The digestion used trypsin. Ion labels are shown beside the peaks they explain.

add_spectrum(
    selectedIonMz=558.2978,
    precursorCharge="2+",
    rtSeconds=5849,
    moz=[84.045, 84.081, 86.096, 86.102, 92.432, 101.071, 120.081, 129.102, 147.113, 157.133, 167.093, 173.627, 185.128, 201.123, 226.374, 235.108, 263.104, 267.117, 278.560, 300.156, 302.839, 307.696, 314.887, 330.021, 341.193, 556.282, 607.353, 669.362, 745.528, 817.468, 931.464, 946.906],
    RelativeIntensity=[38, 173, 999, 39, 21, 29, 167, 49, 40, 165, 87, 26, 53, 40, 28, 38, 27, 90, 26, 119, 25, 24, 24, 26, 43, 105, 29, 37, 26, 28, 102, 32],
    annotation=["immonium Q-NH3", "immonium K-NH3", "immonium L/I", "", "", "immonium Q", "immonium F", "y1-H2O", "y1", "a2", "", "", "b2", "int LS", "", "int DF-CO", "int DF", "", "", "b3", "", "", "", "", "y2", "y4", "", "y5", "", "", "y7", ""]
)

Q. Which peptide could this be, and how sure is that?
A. LADFLSQH(cam)K [high, 90%]

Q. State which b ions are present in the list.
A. b2 and b3.